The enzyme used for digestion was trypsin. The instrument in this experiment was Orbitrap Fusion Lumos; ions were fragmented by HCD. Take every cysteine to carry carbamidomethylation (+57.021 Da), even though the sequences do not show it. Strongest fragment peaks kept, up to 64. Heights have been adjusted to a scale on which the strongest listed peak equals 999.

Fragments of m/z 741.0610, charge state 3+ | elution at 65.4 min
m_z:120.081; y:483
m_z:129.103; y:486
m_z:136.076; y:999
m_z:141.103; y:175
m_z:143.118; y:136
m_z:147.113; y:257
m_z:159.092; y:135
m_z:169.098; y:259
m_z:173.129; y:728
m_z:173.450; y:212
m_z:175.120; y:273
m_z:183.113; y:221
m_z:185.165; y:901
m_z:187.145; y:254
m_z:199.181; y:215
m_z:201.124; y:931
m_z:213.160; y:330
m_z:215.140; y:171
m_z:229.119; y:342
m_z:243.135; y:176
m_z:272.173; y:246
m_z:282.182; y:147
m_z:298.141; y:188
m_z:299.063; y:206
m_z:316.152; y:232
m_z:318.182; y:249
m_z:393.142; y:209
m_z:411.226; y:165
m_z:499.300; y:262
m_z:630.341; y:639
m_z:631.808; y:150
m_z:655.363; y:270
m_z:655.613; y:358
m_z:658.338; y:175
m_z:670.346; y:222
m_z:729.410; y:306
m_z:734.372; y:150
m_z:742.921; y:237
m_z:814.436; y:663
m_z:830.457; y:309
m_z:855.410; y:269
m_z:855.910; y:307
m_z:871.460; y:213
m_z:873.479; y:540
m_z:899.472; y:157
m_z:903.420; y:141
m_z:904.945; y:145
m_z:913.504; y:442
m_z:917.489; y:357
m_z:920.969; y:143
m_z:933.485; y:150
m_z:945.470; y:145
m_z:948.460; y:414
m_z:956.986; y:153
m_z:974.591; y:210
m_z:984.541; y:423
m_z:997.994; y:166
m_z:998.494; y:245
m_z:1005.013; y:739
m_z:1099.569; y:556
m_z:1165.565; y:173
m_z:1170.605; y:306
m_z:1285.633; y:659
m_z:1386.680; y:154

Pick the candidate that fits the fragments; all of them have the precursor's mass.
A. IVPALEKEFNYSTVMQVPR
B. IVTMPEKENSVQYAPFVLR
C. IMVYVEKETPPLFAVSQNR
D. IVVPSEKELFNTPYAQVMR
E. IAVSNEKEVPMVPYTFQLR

Candidate A. Matched b and y ions stand at 10 for A, 3 for B, 1 for C, 4 for D and 2 for E.

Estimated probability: 0.99
Fragment matches: 136.076 -> immonium Y | 185.165 -> a2 | 1005.013 -> y17^2+ | 630.341 -> y5 | 120.081 -> immonium F | 917.489 -> y8 | 213.160 -> b2 | 830.457 -> y7 | 855.910 -> y14-NH3^2+ | 729.410 -> y6 | 175.120 -> y1 | 499.300 -> y4 | 272.173 -> y2 | 670.346 -> y17^3+ | 411.226 -> internal-PALE | 899.472 -> y8-H2O | 282.182 -> internal-PAL | 920.969 -> y15^2+